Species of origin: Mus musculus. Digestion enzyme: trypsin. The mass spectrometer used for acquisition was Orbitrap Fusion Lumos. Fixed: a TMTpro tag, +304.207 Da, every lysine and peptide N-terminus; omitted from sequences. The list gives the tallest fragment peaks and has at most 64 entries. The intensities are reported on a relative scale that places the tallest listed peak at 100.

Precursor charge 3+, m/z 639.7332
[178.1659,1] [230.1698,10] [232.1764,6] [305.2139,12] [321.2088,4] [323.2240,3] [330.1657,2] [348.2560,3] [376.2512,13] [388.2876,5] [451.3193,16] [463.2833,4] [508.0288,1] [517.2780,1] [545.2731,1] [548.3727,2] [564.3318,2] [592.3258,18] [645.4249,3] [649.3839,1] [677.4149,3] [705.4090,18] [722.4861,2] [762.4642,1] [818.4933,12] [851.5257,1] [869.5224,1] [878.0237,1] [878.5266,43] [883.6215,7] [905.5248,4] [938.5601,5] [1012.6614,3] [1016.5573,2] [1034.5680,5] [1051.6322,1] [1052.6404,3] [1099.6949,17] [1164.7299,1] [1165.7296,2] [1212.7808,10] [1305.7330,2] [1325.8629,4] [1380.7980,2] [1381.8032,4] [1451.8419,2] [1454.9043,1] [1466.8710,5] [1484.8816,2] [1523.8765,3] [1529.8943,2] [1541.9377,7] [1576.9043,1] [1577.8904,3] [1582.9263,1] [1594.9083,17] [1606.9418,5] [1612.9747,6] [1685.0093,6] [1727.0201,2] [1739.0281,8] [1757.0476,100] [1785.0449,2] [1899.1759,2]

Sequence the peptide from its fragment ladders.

A neutral mass of 1916.178 Da follows from the precursor at m/z 639.7332 with charge 3+.

y ions, from the C-terminus, starting at water plus a proton (19.018):
y1 451.3193: +432.3015 = K(+304.21)
y2 883.6215: +432.3022 = K(+304.21)
y3 1012.6614: +129.0399 = E
y4 1099.6949: +87.0335 = S
y5 1212.7808: +113.0859 = L/I
y6 1325.8629: +113.0821 = L/I
y7 1454.9043: +129.0414 = E
y8 1541.9377: +87.0334 = S
Mass difference, last y ion to MH+: 375.25 = A with the terminal +304.21

The b series is read from the N-terminus and starts from a proton (1.007):
b1 376.2512: +375.2439 = A with the terminal +304.21
b2 463.2833: +87.0321 = S
b3 592.3258: +129.0425 = E
b4 705.4090: +113.0832 = L/I
b5 818.4933: +113.0843 = L/I
b6 905.5248: +87.0315 = S
b7 1034.5680: +129.0432 = E
b8 1466.8710: +432.3030 = K(+304.21)
From the end of the b ladder to the whole peptide (MH+, less water): 432.30 = K(+304.21)

Answer: the peptide is ASEIISEKK, with calculated mass 1916.176 Da. The masses do not tell L from I, so that choice is not read from the ladders.

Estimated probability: 99%
Fragment ions:
592.3258: b3
705.4090: b4
1099.6949: y4
451.3193: y1
376.2512: b1
818.4933: b5
305.2139: tag ion
1212.7808: y5
883.6215: y2
1541.9377: y8
1034.5680: b7
1466.8710: b8
1325.8629: y6
463.2833: b2
905.5248: b6
348.2560: a1
1012.6614: y3
677.4149: a4
564.3318: a3
1016.5573: b7-H2O
330.1657: internal SEI
1454.9043: y7
762.4642: y8-H2O²⁺
649.3839: internal SEK